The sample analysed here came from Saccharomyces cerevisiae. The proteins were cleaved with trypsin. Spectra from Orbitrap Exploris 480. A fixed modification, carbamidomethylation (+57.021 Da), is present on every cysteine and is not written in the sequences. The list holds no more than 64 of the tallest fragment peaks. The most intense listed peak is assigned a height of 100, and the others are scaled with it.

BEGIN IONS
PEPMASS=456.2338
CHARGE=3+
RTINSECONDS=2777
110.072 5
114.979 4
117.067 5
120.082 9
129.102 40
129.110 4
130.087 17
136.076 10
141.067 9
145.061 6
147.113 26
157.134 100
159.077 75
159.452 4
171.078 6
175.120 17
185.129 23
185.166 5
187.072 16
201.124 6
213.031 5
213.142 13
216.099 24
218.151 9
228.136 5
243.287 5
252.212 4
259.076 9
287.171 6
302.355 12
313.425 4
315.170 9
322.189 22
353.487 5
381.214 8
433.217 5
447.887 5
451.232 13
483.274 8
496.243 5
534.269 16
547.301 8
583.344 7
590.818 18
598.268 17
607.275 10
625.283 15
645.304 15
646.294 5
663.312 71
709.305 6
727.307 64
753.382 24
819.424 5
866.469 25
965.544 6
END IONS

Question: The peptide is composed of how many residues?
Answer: Peptide length = 13 residues.

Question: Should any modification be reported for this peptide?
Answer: No, none.

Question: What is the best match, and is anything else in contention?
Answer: DASGAVIKEDYAK (confident, 99%)

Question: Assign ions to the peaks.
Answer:
* 129.102 = y1-H2O+
* 130.087 = y1-NH3+
* 136.076 = Y immonium
* 147.113 = y1+
* 159.077 = a2+
* 187.072 = b2+
* 201.124 = y2-NH3+
* 216.099 = int(ASG)
* 218.151 = y2+
* 228.136 = int(GAV)
* 315.170 = int(SGAV)
* 381.214 = y3+
* 483.274 = y8++
* 496.243 = y4+
* 547.301 = y10++
* 590.818 = y11++
* 607.275 = y5-H2O+
* 625.283 = y5+
* 753.382 = y6+
* 866.469 = y7+
* 965.544 = y8+

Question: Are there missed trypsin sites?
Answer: Count: 1. Location: after K8.